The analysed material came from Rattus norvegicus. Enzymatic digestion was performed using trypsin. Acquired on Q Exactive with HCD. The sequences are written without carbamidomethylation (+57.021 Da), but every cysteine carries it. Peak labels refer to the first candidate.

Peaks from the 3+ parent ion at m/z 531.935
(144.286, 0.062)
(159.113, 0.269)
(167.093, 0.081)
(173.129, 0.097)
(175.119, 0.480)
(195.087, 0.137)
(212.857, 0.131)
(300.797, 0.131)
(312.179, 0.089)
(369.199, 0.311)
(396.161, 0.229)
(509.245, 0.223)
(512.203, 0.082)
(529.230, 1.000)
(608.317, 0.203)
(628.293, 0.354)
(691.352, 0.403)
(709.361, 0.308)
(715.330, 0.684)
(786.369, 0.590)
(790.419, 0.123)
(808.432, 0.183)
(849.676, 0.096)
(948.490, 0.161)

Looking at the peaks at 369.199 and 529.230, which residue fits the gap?
Delta = 160.031; match: cysteine (C) with carbamidomethylation (residue mass 160.031).

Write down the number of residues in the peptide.
The peptide is 15 residues long.

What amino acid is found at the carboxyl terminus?
It is arginine (R).

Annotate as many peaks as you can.
175.119	y1
312.179	y2
369.199	y3
529.230	y4
628.293	y5
715.330	y6
786.369	y7
396.161	b4
509.245	b5
608.317	b6
709.361	b7
808.432	b8
512.203	y4-NH3
691.352	b7-H2O
790.419	b8-H2O
948.490	b10-H2O
167.093	internal GH-CO
195.087	internal GH

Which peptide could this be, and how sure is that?
#1 NSGHIVTVASVCGHR (0.99)

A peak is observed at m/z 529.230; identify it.
You are looking at y4 at m/z 529.230, which corresponds to the last 4 residues (CGHR), charge 1+.

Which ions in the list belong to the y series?
y1, y2, y3, y4, y5, y6 and y7.

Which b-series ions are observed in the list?
b4, b5, b6, b7 and b8.

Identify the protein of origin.
17-beta-hydroxysteroid dehydrogenase 13 (Hsd17b13, Q5M875), residues 163 to 177.